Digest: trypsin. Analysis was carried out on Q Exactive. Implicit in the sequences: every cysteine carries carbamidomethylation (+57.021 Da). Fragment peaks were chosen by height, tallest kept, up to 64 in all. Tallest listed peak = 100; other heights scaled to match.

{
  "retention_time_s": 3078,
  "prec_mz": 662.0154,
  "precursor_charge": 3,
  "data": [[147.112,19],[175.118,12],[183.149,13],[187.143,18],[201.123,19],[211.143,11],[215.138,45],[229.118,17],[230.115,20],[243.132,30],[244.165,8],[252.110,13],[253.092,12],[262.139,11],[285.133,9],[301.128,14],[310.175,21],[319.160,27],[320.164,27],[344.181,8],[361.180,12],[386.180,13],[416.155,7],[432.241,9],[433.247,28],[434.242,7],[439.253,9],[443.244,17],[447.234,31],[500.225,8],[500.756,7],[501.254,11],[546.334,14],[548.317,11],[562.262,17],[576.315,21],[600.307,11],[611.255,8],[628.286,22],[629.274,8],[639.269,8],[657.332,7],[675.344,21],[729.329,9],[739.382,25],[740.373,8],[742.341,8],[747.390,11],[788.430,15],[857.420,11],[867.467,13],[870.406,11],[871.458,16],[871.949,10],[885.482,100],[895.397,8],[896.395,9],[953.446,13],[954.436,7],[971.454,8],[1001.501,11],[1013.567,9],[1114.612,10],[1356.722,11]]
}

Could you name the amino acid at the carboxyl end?
Lysine (K).

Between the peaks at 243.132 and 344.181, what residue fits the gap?
A gap of 101.049 fits threonine (T), residue mass 101.048.

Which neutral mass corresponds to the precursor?
It comes to 1983.024 Da, via (m/z − 1.00728) × 3.

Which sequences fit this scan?
LETFHNQTKPLIDHYK [very strong]

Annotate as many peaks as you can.
147.112 (y1) | 183.149 (internal PL-CO) | 201.123 (internal ID-CO) | 211.143 (internal PL) | 215.138 (a2) | 229.118 (internal ID) | 230.115 (internal QT) | 243.132 (b2) | 252.110 (internal HN) | 253.092 (internal DH) | 285.133 (internal FH) | 301.128 (internal HY) | 310.175 (y2) | 344.181 (b3) | 386.180 (internal TFH) | 416.155 (internal DHY) | 434.242 (y7-H2O++) | 439.253 (internal PLID) | 443.244 (y7++) | 447.234 (y3) | 500.225 (internal TFHN) | 562.262 (y4) | 576.315 (internal PLIDH) | 657.332 (y5-H2O) | 675.344 (y5) | 742.341 (b6) | 747.390 (y12++) | 788.430 (y6) | 867.467 (y7-H2O) | 870.406 (b7) | 871.458 (y14++) | 885.482 (y7) | 953.446 (b8-H2O) | 954.436 (b8-NH3) | 971.454 (b8) | 1013.567 (y8) | 1114.612 (y9) | 1356.722 (y11)

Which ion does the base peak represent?
m/z 885.482: y7, the last 7 residues (PLIDHYK), charge 1+.

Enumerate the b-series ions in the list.
b2, b3, b6, b7 and b8.